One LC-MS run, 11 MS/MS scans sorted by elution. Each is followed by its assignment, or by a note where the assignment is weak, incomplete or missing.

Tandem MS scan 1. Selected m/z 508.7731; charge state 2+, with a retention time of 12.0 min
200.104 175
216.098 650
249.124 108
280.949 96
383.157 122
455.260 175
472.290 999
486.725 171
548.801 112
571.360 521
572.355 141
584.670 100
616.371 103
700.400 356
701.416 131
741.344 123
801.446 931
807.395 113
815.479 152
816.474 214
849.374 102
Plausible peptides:
- SQTEVPK(+72.02)R: 0.75
- other: 0.25
Fragment ions:
200.104 175 ?
216.098 650 b2
249.124 108 ?
280.949 96 ?
383.157 122 ?
455.260 175 y3-NH3
472.290 999 y3
486.725 171 ?
548.801 112 ?
571.360 521 y4
572.355 141 ?
584.670 100 ?
616.371 103 ?
700.400 356 y5
701.416 131 ?
741.344 123 ?
801.446 931 y6
807.395 113 ?
815.479 152 ?
816.474 214 ?
849.374 102 ?

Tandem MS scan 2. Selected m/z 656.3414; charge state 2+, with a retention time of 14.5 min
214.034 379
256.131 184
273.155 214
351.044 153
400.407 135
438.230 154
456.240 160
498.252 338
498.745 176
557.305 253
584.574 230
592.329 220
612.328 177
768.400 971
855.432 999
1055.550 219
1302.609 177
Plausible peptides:
- SPAK(+72.02)SPNPSTPR via the M+1 peak: 0.40
- other: 0.60
Fragment ions:
214.034 379 ?
256.131 184 b3
273.155 214 ?
351.044 153 ?
400.407 135 ?
438.230 154 b4-H2O
456.240 160 b4
498.252 338 ?
498.745 176 ?
557.305 253 y5
584.574 230 ?
592.329 220 ?
612.328 177 y11²⁺
768.400 971 y7
855.432 999 y8
1055.550 219 y9
1302.609 177 ?

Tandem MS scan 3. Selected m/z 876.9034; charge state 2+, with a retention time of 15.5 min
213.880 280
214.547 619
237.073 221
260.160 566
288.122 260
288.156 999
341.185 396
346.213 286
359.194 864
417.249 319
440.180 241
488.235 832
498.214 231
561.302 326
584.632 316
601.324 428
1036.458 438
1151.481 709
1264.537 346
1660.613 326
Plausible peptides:
- K(+72.02)SAEIDSDDTGGSAAQK via the M+1 peak: 0.90
Stretches of unproven order: K1-S2, S7-G11, G12-S13, A15-K17
Fragment ions:
213.880 280 ?
214.547 619 ?
237.073 221 ?
260.160 566 a2
288.122 260 int(SAE)
288.156 999 b2
341.185 396 b3-H2O
346.213 286 y3
359.194 864 b3
417.249 319 y4
440.180 241 ?
488.235 832 b4
498.214 231 ?
561.302 326 y6
584.632 316 ?
601.324 428 b5
1036.458 438 y11
1151.481 709 y12
1264.537 346 ?
1660.613 326 ?

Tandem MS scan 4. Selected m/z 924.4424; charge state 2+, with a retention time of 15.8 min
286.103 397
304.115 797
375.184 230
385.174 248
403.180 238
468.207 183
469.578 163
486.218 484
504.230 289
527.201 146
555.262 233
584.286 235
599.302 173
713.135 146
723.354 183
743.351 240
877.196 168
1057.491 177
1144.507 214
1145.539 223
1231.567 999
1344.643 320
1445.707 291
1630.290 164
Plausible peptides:
- TSDVTISSNK(+72.02)STNHER: 0.40
- other: 0.60
Fragment ions:
286.103 397 b3-H2O
304.115 797 b3
375.184 230 ?
385.174 248 b4-H2O
403.180 238 b4
468.207 183 ?
469.578 163 ?
486.218 484 b5-H2O
504.230 289 b5
527.201 146 ?
555.262 233 y4
584.286 235 ?
599.302 173 b6-H2O
713.135 146 ?
723.354 183 y12²⁺
743.351 240 y6
877.196 168 ?
1057.491 177 y8
1144.507 214 ?
1145.539 223 ?
1231.567 999 y10
1344.643 320 y11
1445.707 291 y12
1630.290 164 ?

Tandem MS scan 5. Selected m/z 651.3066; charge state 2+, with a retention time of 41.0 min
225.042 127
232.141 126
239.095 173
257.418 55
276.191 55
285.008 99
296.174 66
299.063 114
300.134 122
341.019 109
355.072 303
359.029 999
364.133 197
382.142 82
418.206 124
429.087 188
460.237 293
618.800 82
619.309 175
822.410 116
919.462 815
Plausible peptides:
- FSM(+15.99)PGFK(+72.02)GEGR via the M+1 peak: 0.40
- other: 0.60
Fragment ions:
225.042 127 ?
232.141 126 y2
239.095 173 ?
257.418 55 ?
276.191 55 ?
285.008 99 ?
296.174 66 ?
299.063 114 ?
300.134 122 ?
341.019 109 ?
355.072 303 ?
359.029 999 ?
364.133 197 b3-H2O
382.142 82 b3
418.206 124 y4
429.087 188 ?
460.237 293 y8²⁺
618.800 82 prec-CH4SO²⁺
619.309 175 ?
822.410 116 y7
919.462 815 y8

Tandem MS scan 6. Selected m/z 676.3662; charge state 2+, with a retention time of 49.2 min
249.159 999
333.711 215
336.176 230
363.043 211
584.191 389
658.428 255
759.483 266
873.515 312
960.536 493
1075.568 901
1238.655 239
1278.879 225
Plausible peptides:
- IYDSNTGK(+72.02)LIR: 0.85
- other: 0.15
Stretches of unproven order: G7-R11
Fragment ions:
249.159 999 a2
333.711 215 ?
336.176 230 ?
363.043 211 ?
584.191 389 ?
658.428 255 y5
759.483 266 y6
873.515 312 y7
960.536 493 y8
1075.568 901 y9
1238.655 239 y10
1278.879 225 ?

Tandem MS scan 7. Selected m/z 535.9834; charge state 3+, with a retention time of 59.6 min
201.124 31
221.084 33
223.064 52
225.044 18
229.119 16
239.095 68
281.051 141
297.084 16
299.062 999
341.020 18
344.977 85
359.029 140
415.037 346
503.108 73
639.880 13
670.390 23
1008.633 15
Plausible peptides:
- DLVAQAPLKPK(+72.02)TPR: 0.35
- other: 0.65
Fragment ions:
201.124 31 a2
221.084 33 ?
223.064 52 ?
225.044 18 ?
229.119 16 b2
239.095 68 ?
281.051 141 ?
297.084 16 ?
299.062 999 ?
341.020 18 ?
344.977 85 ?
359.029 140 ?
415.037 346 ?
503.108 73 ?
639.880 13 y11²⁺
670.390 23 y5
1008.633 15 y8

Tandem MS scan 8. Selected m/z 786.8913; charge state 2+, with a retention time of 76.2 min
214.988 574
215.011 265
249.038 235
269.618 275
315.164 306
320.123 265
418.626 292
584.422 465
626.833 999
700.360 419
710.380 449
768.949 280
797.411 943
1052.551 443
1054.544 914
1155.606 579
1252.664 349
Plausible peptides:
- GDFPTGK(+72.02)SSFSITR via the M+1 peak: 0.40
- other: 0.60
Fragment ions:
214.988 574 ?
215.011 265 ?
249.038 235 ?
269.618 275 ?
315.164 306 ?
320.123 265 b3
418.626 292 ?
584.422 465 ?
626.833 999 y11²⁺
700.360 419 y12²⁺
710.380 449 y6
768.949 280 ?
797.411 943 y7
1052.551 443 ?
1054.544 914 y9
1155.606 579 y10
1252.664 349 y11

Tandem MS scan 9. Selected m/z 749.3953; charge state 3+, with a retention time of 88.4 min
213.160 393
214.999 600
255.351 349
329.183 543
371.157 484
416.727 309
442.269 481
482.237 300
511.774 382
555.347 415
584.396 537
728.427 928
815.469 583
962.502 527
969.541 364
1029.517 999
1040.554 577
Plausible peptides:
- K(+72.02)GAILSEEELAAM(+15.99)SPTAAAVAK: 0.40
- other: 0.60
Fragment ions:
213.160 393 ?
214.999 600 ?
255.351 349 ?
329.183 543 b3
371.157 484 ?
416.727 309 ?
442.269 481 b4
482.237 300 ?
511.774 382 ?
555.347 415 b5
584.396 537 ?
728.427 928 y8
815.469 583 y9
962.502 527 y10
969.541 364 y11-CH4SO
1029.517 999 b9
1040.554 577 ?

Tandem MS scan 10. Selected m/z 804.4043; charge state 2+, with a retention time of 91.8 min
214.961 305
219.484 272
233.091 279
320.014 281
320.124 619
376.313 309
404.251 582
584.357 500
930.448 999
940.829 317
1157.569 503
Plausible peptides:
- YSSLNLFDTYK(+72.02)GK: 0.35
- YSSLNLFDTYKGK(+72.02): 0.05
- other: 0.60
The fragments leave the site open.
Fragment ions (best match):
214.961 305 ?
219.484 272 ?
233.091 279 b2-H2O
320.014 281 ?
320.124 619 b3-H2O
376.313 309 ?
404.251 582 y3
584.357 500 ?
930.448 999 y7
940.829 317 ?
1157.569 503 y9

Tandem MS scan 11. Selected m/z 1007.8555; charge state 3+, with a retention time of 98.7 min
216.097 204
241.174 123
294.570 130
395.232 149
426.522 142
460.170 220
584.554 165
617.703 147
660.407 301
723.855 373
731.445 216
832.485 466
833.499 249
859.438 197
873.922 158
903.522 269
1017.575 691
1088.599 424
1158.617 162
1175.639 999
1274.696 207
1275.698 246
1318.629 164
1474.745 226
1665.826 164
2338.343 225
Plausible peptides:
- KPPK(+72.02)GM(+15.99)FLSQEDVEAVSANATAATTVLR via the M+2 peak: 0.25
- K(+72.02)PPKGM(+15.99)FLSQEDVEAVSANATAATTVLR via the M+2 peak: 0.15
- other: 0.60
The fragments leave the site open.
Fragment ions (best match):
216.097 204 int(SQ)
241.174 123 ?
294.570 130 ?
395.232 149 int(PPK(+72.02))
426.522 142 ?
460.170 220 int(SQED)
584.554 165 ?
617.703 147 ?
660.407 301 y6
723.855 373 b12²⁺
731.445 216 y7
832.485 466 y8
833.499 249 ?
859.438 197 ?
873.922 158 ?
903.522 269 y9
1017.575 691 y10
1088.599 424 y11
1158.617 162 y12-NH3
1175.639 999 y12
1274.696 207 y13
1275.698 246 y13 iso1
1318.629 164 ?
1474.745 226 ?
1665.826 164 ?
2338.343 225 ?

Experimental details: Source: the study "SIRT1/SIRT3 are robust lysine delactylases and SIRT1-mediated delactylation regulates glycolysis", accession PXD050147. Organism: Homo sapiens. HepG2 cell lysates were digested in solution with trypsin. Peptides were enriched with pan anti-Kla or pan anti-Kac antibody beads in NETN buffer, eluted with 0.1% TFA, and analysed label-free on a Q Exactive HF. Sample conditions: strain: HepG2; material: cells; health: hepatoblastoma; genotype: wild type; extract: lysine lactylation peptide enrichment (pan anti-Kla). Digestion of the proteins employed trypsin. The measurements used Q Exactive HF as the mass spectrometer and HCD for fragmentation.